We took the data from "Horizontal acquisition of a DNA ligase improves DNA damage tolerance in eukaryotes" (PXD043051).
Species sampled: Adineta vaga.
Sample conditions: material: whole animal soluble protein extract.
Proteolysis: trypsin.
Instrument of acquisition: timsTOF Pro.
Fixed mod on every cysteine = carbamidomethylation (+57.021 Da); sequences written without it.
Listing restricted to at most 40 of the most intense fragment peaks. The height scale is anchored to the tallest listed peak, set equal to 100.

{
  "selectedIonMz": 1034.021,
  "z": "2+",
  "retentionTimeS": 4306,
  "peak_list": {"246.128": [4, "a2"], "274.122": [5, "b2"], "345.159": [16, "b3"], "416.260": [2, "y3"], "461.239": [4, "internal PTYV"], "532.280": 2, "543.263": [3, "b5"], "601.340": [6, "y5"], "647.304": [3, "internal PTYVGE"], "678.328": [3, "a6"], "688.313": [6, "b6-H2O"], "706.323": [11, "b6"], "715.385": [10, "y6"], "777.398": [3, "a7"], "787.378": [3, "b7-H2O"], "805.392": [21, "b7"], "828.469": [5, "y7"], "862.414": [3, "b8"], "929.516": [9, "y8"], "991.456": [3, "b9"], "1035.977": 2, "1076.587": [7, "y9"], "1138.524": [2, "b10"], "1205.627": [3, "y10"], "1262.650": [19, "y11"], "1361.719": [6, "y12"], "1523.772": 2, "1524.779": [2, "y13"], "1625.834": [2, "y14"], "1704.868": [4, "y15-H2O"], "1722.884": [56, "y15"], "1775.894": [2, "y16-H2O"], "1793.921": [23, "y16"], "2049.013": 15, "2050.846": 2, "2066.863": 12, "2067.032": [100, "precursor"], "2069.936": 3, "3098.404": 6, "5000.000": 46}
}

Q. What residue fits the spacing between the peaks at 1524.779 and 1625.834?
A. The separation is 101.055, consistent with threonine (T) at residue mass 101.048.

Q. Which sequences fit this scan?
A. CLAPTYVGEFTLNGQQLR [0.99]

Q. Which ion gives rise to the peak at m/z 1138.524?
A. What appears at m/z 1138.524 is b10, namely the first 10 residues (CLAPTYVGEF), charge 1+.

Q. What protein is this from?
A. deoxyhypusine synthase (EDS130_LOCUS29773, A0A815CL12, Adineta ricciae), residues 123 to 140; the same sequence is also encoded elsewhere (other genes: 3).

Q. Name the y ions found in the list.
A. y3, y5, y6, y7, y8, y9, y10, y11, y12, y13, y14, y15 and y16.